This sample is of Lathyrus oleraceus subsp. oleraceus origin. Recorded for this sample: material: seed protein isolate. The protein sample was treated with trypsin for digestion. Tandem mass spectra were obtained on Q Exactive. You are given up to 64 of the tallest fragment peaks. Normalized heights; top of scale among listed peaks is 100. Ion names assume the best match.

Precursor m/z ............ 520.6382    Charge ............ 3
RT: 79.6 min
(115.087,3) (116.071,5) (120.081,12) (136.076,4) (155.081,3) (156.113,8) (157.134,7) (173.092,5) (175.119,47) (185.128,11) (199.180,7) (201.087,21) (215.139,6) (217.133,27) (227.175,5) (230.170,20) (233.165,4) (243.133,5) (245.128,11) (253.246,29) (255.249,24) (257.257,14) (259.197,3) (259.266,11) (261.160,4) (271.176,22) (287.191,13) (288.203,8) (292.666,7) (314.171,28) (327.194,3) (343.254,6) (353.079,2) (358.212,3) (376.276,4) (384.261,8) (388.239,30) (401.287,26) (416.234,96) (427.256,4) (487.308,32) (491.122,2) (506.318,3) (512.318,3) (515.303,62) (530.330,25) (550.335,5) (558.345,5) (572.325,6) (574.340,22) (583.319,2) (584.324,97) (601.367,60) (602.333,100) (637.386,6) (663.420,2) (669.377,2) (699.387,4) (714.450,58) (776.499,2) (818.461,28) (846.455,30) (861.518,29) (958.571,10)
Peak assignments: 602.33 = b_4 | 584.32 = b_4-18 | 416.23 = b_2 | 515.30 = b_3 | 601.37 = y_5 | 714.45 = y_6 | 175.12 = y_1 | 487.31 = a_3 | 388.24 = a_2 | 846.46 = b_6 | 861.52 = y_7 | 314.17 = internal-LAE | 818.46 = a_6 | 217.13 = internal-PF-28 | 401.29 = y_3 | 530.33 = y_4 | 574.34 = a_4 | 271.18 = y_2-17 | 201.09 = internal-AE | 230.17 = whole tag | 287.19 = b_1 | 120.08 = imm. F | 185.13 = internal-LA | 245.13 = internal-PF | 958.57 = y_8 | 384.26 = y_3-17 | 288.20 = y_2 | 199.18 = internal-LL-28 | 157.13 = internal-LA-28 | 215.14 = internal-EL-28 | 227.18 = internal-LL | 243.13 = internal-EL | 173.09 = internal-AE-28 | 699.39 = b_5 | 261.16 = internal-FL | 233.17 = internal-FL-28 | 427.26 = internal-LAEL | 512.32 = y_4-18 | 259.20 = a_1 | 358.21 = internal-PFL
ID: [TMT6plex]-GEVSPFLAELLR, 0.99
Modifications: a TMT 6/10/11-plex tag on the N-terminus; Error: +0.4 ppm; Explained intensity: 86%; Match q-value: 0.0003; Order taken from the database: none